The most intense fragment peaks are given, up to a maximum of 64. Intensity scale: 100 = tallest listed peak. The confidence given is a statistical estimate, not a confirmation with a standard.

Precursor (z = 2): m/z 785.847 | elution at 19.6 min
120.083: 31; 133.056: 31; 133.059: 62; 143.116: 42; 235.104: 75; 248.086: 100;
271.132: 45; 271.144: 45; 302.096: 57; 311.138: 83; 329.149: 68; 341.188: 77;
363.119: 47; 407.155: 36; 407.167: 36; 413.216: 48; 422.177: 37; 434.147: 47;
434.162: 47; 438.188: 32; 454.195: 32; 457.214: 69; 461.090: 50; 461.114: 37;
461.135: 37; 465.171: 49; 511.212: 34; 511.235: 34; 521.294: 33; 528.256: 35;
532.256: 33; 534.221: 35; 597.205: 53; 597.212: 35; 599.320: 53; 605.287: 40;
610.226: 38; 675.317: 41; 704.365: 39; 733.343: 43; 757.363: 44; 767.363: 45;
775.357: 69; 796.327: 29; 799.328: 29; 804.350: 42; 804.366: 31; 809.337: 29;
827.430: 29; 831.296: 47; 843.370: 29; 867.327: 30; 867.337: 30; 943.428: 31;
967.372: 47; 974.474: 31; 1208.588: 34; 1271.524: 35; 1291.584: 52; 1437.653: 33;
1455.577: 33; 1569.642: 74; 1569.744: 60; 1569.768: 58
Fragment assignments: y2 at 248.086 | int. QEA-18 at 311.138 | b7 at 775.357 | int. QEA at 329.149 | y1 at 133.059 | int. ADD at 302.096 | y3 at 363.119 | y4 at 434.147 | b7-18 at 757.363 | a2 at 143.116 | int. EFQE at 534.221 | y5 at 597.212 | y11 at 1271.524 | b11 at 1208.588 | b9 at 974.474 | imm(F) at 120.083 | y8 at 867.337 | y7 at 796.327
Peptide matches:
* AVEFQEAQAYADDN (prob. 99%)
PTMs: none | Calculated mass: 1569.6583 Da | Explained intensity: 31% | Protein's organism: Homo sapiens | Order not shown by the fragments: A1-E3, F4-E6, Q8-A9

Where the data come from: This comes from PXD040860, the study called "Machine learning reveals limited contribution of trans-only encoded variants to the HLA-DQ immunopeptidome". The sample was taken from Homo sapiens. Sample conditions: run type: fraction series; strain: IHW09075; material: HLA-homozygous B lymphoblastoid cells; medium: RPMI with 15% fetal bovine serum and sodium pyruvate; extract: HLA-DQ-bound peptides (SPVL3 antibody affinity eluate); fraction: RP-HPLC fraction 19. Proteolytic digestion was not part of the sample preparation. Mass spectrometer used: TripleTOF 5600.